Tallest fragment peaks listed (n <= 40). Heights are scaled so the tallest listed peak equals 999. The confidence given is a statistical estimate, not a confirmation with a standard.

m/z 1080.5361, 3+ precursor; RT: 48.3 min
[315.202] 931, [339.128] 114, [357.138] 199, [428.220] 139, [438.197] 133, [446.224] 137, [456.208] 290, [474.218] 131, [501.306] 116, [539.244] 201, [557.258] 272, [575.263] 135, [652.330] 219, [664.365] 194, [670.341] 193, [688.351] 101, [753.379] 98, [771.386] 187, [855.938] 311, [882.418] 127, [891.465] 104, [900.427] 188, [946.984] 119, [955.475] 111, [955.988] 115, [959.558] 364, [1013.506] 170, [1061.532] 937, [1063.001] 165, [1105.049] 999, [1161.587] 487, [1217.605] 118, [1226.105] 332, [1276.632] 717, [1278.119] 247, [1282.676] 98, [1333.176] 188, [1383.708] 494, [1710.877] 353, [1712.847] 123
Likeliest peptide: EASSVTLTEISPDQAPTETHADPVVYSVPAK
Conf.: very high
Competing matches: none
Mods: none
Molecular formula: C141H223N35O52
Share of listed intensity explained: 84%
Cleavages seen: 16 of 30
Observed mass: 3238.586 Da
Residues the ladder does not order: E1-V5, P12-D13, P16-E18, H20-D22, P23-V25, S27-V28, P29-K31
Assigned peaks: 315.202 y3 | 501.306 y5 | 664.365 y6 | 959.558 y9 | 1282.676 y12 | 1383.708 y13 | 1710.877 y16 | 855.938 y16 2+ | 891.465 y17 2+ | 955.475 y18 2+ | 1061.532 y20 2+ | 1105.049 y21 2+ | 1161.587 y22 2+ | 1226.105 y23 2+ | 1276.632 y24 2+ | 1333.176 y25 2+ | 474.218 b5 | 575.263 b6 | 688.351 b7 | 946.984 y18-NH3 2+ | 1217.605 y23-NH3 2+ | 357.138 b4-H2O | 456.208 b5-H2O | 557.258 b6-H2O | 670.341 b7-H2O | 771.386 b8-H2O | 900.427 b9-H2O | 1013.506 b10-H2O | 446.224 a5

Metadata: The biological material was derived from Scophthalmus maximus. Sample conditions: material: liver lipid droplets; time: 48 hours post-injection; treatment: PBS injection (control). Proteins were cut into peptides with trypsin. Which instrument and fragmentation? Q Exactive HF and HCD.